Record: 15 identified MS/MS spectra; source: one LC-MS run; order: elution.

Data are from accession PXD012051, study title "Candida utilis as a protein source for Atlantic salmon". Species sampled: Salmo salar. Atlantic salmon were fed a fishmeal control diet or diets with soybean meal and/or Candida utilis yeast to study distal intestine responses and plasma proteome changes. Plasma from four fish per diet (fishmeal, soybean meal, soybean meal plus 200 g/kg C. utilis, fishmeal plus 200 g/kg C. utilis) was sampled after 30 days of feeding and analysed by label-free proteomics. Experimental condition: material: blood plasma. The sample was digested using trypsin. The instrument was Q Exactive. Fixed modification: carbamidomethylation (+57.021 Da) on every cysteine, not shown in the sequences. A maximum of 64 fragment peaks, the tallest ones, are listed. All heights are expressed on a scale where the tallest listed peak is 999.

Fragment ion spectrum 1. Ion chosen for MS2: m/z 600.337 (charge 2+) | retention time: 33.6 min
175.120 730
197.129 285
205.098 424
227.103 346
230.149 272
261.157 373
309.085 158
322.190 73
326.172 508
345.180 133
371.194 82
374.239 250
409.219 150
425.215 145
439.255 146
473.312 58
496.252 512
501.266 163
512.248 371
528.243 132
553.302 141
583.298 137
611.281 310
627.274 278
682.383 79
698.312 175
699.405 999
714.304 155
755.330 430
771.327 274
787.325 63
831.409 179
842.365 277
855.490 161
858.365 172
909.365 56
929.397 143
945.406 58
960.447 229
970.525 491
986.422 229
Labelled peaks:
- 230.149: b2
- 261.157: y2
- 326.172: internal VPE
- 345.180: b3
- 374.239: y3
- 439.255: internal PEVL
- 473.312: y4
- 501.266: b5
- 553.302: internal PEVLN
- 682.383: y6-NH3
- 699.405: y6
- 855.490: y8
- 970.525: y9
Proposed sequence: TKDGVPEVLNK - confident, 99%
Cleavages seen: 6 of 10 | From protein: Lipocalin (LIPO, B5XCL8)

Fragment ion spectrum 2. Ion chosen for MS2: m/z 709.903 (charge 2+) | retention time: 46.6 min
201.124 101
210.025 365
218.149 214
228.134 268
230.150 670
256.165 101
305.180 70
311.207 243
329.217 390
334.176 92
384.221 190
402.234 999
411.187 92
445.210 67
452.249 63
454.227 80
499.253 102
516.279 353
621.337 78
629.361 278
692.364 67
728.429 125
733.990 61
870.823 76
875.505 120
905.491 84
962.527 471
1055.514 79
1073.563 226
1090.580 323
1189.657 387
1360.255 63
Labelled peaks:
- 201.124: y2-NH3
- 218.149: y2
- 228.134: internal VQ
- 230.150: b2
- 305.180: y3
- 311.207: b3-H2O
- 329.217: b3
- 334.176: internal SFV
- 384.221: y4-H2O
- 402.234: y4
- 499.253: y5-NH3
- 516.279: y5
- 629.361: y6
- 728.429: y7
- 875.505: y8
- 962.527: y9
- 1073.563: y10-NH3
- 1090.580: y10
- 1189.657: y11
Proposed sequence: TKVQSFVLNPSAK - confident, 99%
Cleavages seen: 10 of 12 | From protein: Venom factor isoform X1 (LOC106592053, A0ABM3DZ83)

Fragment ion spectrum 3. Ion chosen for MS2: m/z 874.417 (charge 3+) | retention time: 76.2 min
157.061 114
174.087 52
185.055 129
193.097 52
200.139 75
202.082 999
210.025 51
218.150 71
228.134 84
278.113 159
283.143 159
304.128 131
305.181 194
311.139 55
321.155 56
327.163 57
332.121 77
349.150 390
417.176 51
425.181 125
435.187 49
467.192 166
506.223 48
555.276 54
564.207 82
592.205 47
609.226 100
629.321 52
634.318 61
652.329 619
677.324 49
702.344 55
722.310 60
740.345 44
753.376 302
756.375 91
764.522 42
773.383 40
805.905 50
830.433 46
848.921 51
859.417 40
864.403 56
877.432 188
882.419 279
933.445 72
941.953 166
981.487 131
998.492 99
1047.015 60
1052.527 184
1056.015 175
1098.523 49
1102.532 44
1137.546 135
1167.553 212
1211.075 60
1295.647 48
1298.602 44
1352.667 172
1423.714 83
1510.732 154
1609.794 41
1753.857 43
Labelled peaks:
- 174.087: a2
- 185.055: b2-NH3
- 200.139: y2-H2O
- 202.082: b2
- 218.150: y2
- 228.134: internal NL
- 278.113: internal YN
- 283.143: internal FY-CO
- 305.181: y3
- 311.139: internal FY
- 321.155: a3
- 332.121: b3-NH3
- 349.150: b3
- 425.181: internal NFY
- 435.187: internal PSYS
- 506.223: internal PSYSA
- 555.276: y5
- 609.226: b5-NH3
- 634.318: y6-H2O
- 652.329: y6
- 722.310: b6-NH3
- 753.376: y7
- 848.921: y17 2+
- 864.403: y8-H2O
- 877.432: y18 2+
- 882.419: y8
- 933.445: y19-NH3 2+
- 941.953: y19 2+
- 981.487: y9
- 998.492: y20 2+
- 1052.527: y10
- 1167.553: y11
- 1295.647: y12
- 1352.667: y13
- 1423.714: y14
- 1510.732: y15
- 1609.794: y16
- 1753.857: y18
Proposed sequence: SNFYNLEGSVSAGKDAVETPSYSAK - confident, 99%
Cleavages seen: 20 of 24 | From protein: Apolipoprotein B-100 isoform X1 (apobb.1, A0A1S3M8X5)

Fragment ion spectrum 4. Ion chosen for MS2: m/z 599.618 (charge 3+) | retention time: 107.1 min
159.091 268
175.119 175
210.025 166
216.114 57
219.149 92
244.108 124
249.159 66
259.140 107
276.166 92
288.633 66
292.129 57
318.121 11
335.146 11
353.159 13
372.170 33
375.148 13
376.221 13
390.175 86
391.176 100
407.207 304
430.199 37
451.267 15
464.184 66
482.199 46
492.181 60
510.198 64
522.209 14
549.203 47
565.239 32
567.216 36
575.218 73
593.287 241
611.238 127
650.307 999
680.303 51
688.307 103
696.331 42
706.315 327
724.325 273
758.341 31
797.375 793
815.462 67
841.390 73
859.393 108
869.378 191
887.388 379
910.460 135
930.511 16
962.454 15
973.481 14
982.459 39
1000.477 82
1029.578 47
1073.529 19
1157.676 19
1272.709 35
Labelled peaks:
- 159.091: W immonium
- 175.119: y1
- 216.114: internal GW-CO
- 244.108: internal GW
- 259.140: y2-NH3
- 276.166: y2
- 288.633: y4-NH3 2+
- 335.146: internal NHT-H2O
- 353.159: internal NHT
- 375.148: internal GWM
- 391.176: internal FGW
- 407.207: y3
- 482.199: a4
- 492.181: b4-H2O
- 510.198: b4
- 593.287: y4
- 611.238: b5
- 650.307: y5
- 696.331: a6
- 706.315: b6-H2O
- 724.325: b6
- 797.375: y6
- 859.393: a7
- 869.378: b7-H2O
- 887.388: b7
- 910.460: y7
- 982.459: b8-H2O
- 1000.477: b8
- 1073.529: y8
Proposed sequence: EENHTLYIFGWMTR - confident, 99%
Cleavages seen: 10 of 13 | From protein: Protein LEG1 homolog (LOC106571352, A0A1S3M9N9)

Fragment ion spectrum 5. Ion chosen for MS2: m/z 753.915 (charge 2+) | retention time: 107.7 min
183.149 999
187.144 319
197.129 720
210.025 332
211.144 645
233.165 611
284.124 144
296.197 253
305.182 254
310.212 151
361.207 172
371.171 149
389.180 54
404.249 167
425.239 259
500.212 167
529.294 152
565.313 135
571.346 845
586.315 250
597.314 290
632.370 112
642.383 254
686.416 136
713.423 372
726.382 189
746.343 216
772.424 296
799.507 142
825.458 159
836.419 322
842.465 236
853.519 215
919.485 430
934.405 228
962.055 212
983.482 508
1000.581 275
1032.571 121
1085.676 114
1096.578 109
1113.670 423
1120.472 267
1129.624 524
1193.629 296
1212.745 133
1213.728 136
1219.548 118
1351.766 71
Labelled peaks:
- 187.144: a2
- 197.129: b2-H2O
- 296.197: b3-H2O
- 305.182: y3
- 310.212: internal VPL
- 404.249: y4
- 565.313: y11-CH4SO 2+
- 597.314: y11 2+
- 632.370: y6
- 772.424: y8-CH4SO
- 836.419: y8
- 919.485: y9-CH4SO
- 983.482: y9
- 1032.571: y10-CH4SO
- 1096.578: y10
- 1129.624: y11-CH4SO
- 1193.629: y11
Proposed sequence: LTVPLFGM[+15.9949]VEVSAK - confident, 99%
Cleavages seen: 7 of 13 | From protein: Apolipoprotein B-100 (LOC106571178, A0A1S3M854)

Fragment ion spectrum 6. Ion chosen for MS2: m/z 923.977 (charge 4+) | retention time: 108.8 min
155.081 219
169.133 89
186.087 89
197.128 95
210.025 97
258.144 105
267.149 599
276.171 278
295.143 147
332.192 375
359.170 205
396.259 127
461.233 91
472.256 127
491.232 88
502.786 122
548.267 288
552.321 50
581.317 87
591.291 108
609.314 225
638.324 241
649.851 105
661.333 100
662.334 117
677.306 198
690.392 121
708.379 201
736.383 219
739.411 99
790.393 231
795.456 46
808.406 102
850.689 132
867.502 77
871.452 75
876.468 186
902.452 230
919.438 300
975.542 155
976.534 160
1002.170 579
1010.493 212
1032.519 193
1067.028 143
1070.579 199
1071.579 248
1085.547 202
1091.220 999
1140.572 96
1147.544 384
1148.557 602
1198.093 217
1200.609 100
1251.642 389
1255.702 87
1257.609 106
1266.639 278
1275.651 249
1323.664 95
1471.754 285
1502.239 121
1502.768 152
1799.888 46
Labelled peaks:
- 155.081: internal PG
- 169.133: internal PV-CO
- 186.087: internal GQ
- 197.128: internal PV
- 258.144: y2-NH3
- 267.149: a2
- 276.171: internal FK
- 295.143: b2
- 332.192: y3
- 359.170: internal PFN
- 396.259: internal KPGL
- 461.233: y4
- 472.256: internal LPFN
- 548.267: y5
- 581.317: b10 2+
- 609.314: internal PFNLH
- 638.324: y11 2+
- 649.851: b11 2+
- 677.306: y6
- 690.392: b6
- 708.379: internal PFNLHV
- 736.383: y13 2+
- 790.393: y7
- 808.406: y15 2+
- 902.452: y17 2+
- 919.438: y8
- 1010.493: y19 2+
- 1032.519: y9
- 1067.028: y20 2+
- 1147.544: y10
- 1148.557: y21 2+
- 1198.093: y22 2+
- 1200.609: b22-H2O 2+
- 1257.609: y11-H2O
- 1266.639: y23 2+
- 1275.651: y11
- 1471.754: y13
- 1502.239: y27 2+
Proposed sequence: FFKPGLPFNLHVYLTDTSGSPVKDIEIESEGQK - confident, 99%
Cleavages seen: 19 of 32 | From protein: Complement C3 (LOC106569365, A0A1S3LZ12)

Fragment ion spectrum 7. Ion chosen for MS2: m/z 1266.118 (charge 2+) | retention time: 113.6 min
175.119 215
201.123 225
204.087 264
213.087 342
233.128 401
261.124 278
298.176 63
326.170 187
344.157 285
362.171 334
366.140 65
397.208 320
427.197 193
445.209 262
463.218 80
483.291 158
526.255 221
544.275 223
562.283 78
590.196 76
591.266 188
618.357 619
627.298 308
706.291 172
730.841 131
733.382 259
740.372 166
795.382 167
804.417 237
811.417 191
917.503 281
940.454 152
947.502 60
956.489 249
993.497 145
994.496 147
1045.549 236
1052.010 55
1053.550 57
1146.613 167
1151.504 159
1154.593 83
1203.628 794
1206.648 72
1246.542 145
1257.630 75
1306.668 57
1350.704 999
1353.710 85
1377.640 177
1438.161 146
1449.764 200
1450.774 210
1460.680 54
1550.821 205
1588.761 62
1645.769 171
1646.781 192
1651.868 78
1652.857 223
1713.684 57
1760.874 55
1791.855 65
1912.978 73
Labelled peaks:
- 397.208: y3
- 526.255: y4
- 627.298: y5
- 706.291: b7
- 730.841: b14-H2O 2+
- 740.372: y6
- 811.417: y7
- 940.454: y8
- 994.496: b19-H2O 2+
- 1053.550: y9
- 1154.593: y10
- 1246.542: b12-H2O
- 1377.640: b13
- 1460.680: b14-H2O
- 1791.855: b17
- 1912.978: y17
Proposed sequence: YGGGFHSTQDTILTLEALTEYSK - fairly confident, 90%
Cleavages seen: 10 of 22 | From protein: Complement C5 isoform X1 (c5, A0A1S3PRG9)

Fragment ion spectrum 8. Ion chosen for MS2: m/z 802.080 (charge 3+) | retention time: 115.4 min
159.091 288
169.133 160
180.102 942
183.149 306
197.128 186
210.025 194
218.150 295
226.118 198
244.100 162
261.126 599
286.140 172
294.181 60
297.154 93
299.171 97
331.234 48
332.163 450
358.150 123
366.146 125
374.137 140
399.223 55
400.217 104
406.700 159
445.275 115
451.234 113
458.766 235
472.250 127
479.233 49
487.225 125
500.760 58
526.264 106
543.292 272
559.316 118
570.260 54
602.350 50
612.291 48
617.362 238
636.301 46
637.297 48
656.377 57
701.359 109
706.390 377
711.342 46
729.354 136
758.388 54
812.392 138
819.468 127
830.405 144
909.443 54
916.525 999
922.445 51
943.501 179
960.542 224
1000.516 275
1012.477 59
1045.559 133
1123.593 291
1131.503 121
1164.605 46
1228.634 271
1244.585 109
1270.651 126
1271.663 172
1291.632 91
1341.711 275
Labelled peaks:
- 226.118: b2-NH3
- 286.140: internal GID
- 299.171: internal NAI
- 374.137: internal PEM[+15.9949]
- 399.223: internal IGID
- 406.700: b7-H2O 2+
- 445.275: y4
- 451.234: b4-H2O
- 458.766: y8 2+
- 472.250: b8 2+
- 487.225: internal PEM[+15.9949]I
- 500.760: b9 2+
- 543.292: internal PIFNA
- 559.316: y5
- 656.377: internal PIFNAI
- 706.390: y6
- 711.342: b6-H2O
- 729.354: b6
- 812.392: b7-H2O
- 819.468: y7
- 830.405: b7
- 916.525: y8
- 943.501: b8
- 1000.516: b9
- 1045.559: y9
- 1228.634: b11
- 1291.632: y11
Proposed sequence: KNPEM[+15.9949]ITIGIDMEPIFNAINK - confident, 99%
Cleavages seen: 12 of 20 | From protein: Apolipoprotein B-100 (LOC106571178, A0A1S3M854)
Likely co-fragmented peptide: LM[+15.9949]AFYETISQAIKA/2 at m/z 801.42, with y2 218.150, b2 261.126, y3 331.234, b3 332.163, b4 479.233, y6 617.362, y9 960.542, y10 1123.593, y12 1341.711

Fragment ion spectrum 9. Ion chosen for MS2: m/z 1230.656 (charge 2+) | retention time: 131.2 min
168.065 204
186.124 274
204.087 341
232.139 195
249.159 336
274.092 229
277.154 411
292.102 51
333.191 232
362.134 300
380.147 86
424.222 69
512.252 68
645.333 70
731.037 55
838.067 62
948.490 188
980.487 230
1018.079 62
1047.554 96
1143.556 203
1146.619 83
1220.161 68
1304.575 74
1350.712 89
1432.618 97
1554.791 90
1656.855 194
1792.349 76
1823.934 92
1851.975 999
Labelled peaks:
- 186.124: internal GK
- 232.139: y2
- 249.159: a2
- 277.154: b2
- 333.191: internal FGK
- 424.222: b3
- 645.333: y6
- 948.490: y9
- 1047.554: y10
- 1146.619: y11
- 1350.712: y13
- 1554.791: y15
- 1851.975: y18
Proposed sequence: YLFGKPVTGFGFVVFGVIQGDGR - fairly confident, 90%
Cleavages seen: 10 of 22 | From protein: Complement C3 isoform X1 (LOC106564830, A0A1S3L7F1)

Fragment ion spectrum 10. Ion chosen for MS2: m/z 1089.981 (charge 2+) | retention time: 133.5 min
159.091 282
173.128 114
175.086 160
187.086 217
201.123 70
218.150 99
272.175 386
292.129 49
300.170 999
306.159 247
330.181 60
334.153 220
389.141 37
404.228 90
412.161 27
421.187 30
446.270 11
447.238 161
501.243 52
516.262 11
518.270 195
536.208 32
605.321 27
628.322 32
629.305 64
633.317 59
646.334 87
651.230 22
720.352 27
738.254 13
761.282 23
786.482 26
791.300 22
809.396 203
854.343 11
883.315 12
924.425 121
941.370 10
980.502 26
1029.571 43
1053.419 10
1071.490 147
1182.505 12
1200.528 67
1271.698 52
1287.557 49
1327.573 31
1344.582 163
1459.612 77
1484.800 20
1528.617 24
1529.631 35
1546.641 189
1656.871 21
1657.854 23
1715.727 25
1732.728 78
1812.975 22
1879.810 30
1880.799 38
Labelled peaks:
- 159.091: W immonium
- 201.123: y2-NH3
- 218.150: y2
- 272.175: a2
- 292.129: internal YQ
- 300.170: b2
- 306.159: internal WF-CO
- 334.153: internal WF
- 404.228: y3
- 421.187: internal FWS
- 447.238: b3
- 501.243: y4-NH3
- 518.270: y4
- 605.321: a4
- 629.305: y5-NH3
- 633.317: b4
- 646.334: y5
- 720.352: b5
- 809.396: y6
- 924.425: y7
- 1071.490: y8
- 1182.505: y9-H2O
- 1200.528: y9
- 1287.557: y10
- 1327.573: y11-NH3
- 1344.582: y11
- 1459.612: y12
- 1528.617: y13-H2O
- 1529.631: y13-NH3
- 1546.641: y13
- 1732.728: y14
- 1879.810: y15
- 1880.799: y15 iso1
Proposed sequence: LWFWSDGSEFDYQNWAK - confident, 99%
Cleavages seen: 14 of 16
Likely co-fragmented peptide: SLLGYSTSALDQTDDKLLDVYVFGVGDNVNKNELNLIASR/4 at m/z 1090.06, with y4 446.270, y7 786.482, y9 1029.571, y11 1271.698, y15 1656.871

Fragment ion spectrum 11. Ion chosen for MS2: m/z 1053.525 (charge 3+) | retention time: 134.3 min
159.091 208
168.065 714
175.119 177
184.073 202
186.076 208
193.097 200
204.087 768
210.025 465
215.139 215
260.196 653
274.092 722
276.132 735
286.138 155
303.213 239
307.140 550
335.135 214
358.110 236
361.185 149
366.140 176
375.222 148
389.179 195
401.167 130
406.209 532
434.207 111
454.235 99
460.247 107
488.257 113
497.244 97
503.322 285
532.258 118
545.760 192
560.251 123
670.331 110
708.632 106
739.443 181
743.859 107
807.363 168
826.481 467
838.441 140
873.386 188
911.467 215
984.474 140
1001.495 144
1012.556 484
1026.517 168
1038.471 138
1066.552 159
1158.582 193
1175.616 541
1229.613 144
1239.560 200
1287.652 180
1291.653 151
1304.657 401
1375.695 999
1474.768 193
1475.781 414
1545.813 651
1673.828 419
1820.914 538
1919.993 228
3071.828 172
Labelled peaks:
- 159.091: W immonium
- 260.196: y2
- 335.135: internal GGGY
- 375.222: y3
- 406.209: a5
- 434.207: b5
- 503.322: y4
- 560.251: b7-H2O
- 739.443: y6
- 807.363: b9
- 826.481: y7
- 1001.495: y27 3+
- 1012.556: y8
- 1158.582: y9-NH3
- 1175.616: y9
- 1239.560: b13
- 1304.657: y10
- 1375.695: y11
- 1474.768: y12
- 1545.813: y13
- 1820.914: y15
- 1919.993: y16
Proposed sequence: VGGGYGSTQSTIMVFQAVAEYWSHVKDLK - confident, 99%
Cleavages seen: 16 of 28

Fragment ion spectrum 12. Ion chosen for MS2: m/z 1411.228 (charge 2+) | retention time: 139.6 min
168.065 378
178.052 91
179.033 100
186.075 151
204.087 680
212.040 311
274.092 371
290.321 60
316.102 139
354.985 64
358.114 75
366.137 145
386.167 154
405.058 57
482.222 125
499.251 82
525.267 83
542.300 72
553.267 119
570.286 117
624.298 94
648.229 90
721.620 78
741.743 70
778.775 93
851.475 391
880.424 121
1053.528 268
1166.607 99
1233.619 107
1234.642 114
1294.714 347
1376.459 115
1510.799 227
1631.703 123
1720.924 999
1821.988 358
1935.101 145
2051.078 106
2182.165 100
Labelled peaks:
- 386.167: b4
- 482.222: b5-NH3
- 499.251: b5
- 553.267: b6-NH3
- 570.286: b6
- 624.298: b7-NH3
- 851.475: y7
- 1053.528: y9
- 1166.607: y10
- 1294.714: y11
- 1510.799: y13
- 1720.924: y15
- 1821.988: y16
Proposed sequence: AAENIAAMDLTPITDKLSDSVMFVLR - fairly confident, 90%
Cleavages seen: 10 of 25 | From protein: Apolipoprotein B-100 (LOC106571178, A0A1S3M854)

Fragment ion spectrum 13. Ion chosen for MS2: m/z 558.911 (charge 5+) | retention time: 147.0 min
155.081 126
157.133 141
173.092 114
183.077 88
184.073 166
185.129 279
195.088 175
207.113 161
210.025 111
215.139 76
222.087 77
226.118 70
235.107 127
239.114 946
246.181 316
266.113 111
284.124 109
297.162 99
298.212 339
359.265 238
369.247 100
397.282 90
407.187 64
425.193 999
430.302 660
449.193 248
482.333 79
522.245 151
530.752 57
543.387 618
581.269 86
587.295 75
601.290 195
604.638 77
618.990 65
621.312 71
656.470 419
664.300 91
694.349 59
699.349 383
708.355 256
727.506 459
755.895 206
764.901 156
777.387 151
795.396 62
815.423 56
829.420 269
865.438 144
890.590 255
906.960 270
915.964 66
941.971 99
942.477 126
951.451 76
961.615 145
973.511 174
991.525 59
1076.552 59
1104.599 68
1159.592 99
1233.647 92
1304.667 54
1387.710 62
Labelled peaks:
- 155.081: internal AT-H2O
- 157.133: internal AL-CO
- 173.092: internal AT
- 185.129: internal AL
- 207.113: internal AY-CO
- 215.139: internal LT
- 235.107: internal AY
- 239.114: b2
- 246.181: y2
- 298.212: internal ALL
- 359.265: y3
- 369.247: internal ALLA
- 397.282: internal LALV
- 407.187: b3-H2O
- 425.193: b3
- 430.302: y4
- 522.245: b4
- 543.387: y5
- 601.290: b10 2+
- 621.312: b5
- 656.470: y6
- 664.300: internal PVSENH
- 699.349: b12-H2O 2+
- 727.506: y7
- 755.895: b13-H2O 2+
- 764.901: b13 2+
- 829.420: b14 2+
- 941.971: b17-H2O 2+
- 942.477: b17-H2O 2+ iso1
- 961.615: y9
Proposed sequence: THWPVSENHLLTLEATAYALLALVK - confident, 99%
Cleavages seen: 14 of 24 | From protein: Complement C3 isoform X1 (LOC106564830, A0A1S3L7F1)

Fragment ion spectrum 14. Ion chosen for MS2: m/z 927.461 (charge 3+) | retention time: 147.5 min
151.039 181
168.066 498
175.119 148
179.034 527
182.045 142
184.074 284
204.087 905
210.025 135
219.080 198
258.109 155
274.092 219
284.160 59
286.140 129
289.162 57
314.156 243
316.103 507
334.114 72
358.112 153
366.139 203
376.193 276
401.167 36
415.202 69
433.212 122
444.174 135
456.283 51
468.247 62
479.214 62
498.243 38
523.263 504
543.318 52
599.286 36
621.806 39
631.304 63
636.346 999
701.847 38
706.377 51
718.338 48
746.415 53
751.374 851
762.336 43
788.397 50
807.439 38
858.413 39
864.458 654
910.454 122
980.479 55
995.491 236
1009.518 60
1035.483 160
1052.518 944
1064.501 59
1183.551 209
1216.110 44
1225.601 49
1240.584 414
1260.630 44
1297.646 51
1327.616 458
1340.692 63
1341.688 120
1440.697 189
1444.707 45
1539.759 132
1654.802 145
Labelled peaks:
- 175.119: y1
- 219.080: b2
- 289.162: y2
- 314.156: b3-H2O
- 376.193: y3
- 415.202: b4-H2O
- 433.212: b4
- 456.283: internal LKDV
- 523.263: y4
- 636.346: y5
- 751.374: y6
- 864.458: y7
- 980.479: b9-H2O
- 995.491: y8
- 1035.483: y9-NH3
- 1052.518: y9
- 1064.501: b20-NH3 2+
- 1183.551: y10
- 1216.110: y22-H2O 2+
- 1240.584: y11
- 1327.616: y12
- 1340.692: b12
- 1440.697: y13
- 1539.759: y14
- 1654.802: y15
Proposed sequence: MSITTTYSLKDVLSGMGMLDIFSNR - confident, 99%
Cleavages seen: 17 of 24 | From protein: Thyroxine-binding globulin (LOC106580072, A0A1S3NL72)

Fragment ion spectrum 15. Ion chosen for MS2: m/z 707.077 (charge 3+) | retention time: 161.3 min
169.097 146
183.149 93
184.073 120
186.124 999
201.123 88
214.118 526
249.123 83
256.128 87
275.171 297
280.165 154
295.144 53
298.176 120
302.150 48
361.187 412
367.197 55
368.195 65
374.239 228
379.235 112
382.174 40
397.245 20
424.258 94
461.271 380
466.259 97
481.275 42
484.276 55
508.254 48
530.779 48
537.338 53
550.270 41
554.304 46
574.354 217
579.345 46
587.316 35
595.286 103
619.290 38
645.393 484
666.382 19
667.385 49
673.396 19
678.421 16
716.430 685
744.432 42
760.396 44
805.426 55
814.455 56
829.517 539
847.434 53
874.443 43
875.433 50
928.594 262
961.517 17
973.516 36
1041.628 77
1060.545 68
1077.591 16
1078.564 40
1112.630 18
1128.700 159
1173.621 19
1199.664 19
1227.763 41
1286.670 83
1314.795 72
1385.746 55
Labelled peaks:
- 186.124: a2
- 201.123: y2-NH3
- 214.118: b2
- 275.171: y3
- 280.165: internal SPL-H2O
- 295.144: internal FF
- 298.176: internal SPL
- 361.187: b3
- 374.239: y4
- 382.174: internal FFS
- 397.245: internal PLSV
- 461.271: y5
- 484.276: internal PLSVS
- 508.254: b4
- 574.354: y6
- 595.286: b5
- 645.393: y7
- 716.430: y8
- 805.426: b7
- 829.517: y9
- 874.443: b8-H2O
- 875.433: b8-NH3
- 973.516: b9-H2O
- 1060.545: b10-H2O
- 1078.564: b10
- 1128.700: y12
- 1173.621: b11-H2O
- 1227.763: y13
- 1314.795: y14
Proposed sequence: NVFFSPLSVSLVLAALSVGAK - confident, 99%
Cleavages seen: 15 of 20 | From protein: Thyroxine-binding globulin (LOC106585699, A0A1S3PJY5)
Likely co-fragmented peptide: EFVNFVVSSALNFIEHLR/3 at m/z 707.71, with y4 554.304, y5 667.385, y6 814.455, y12 1385.746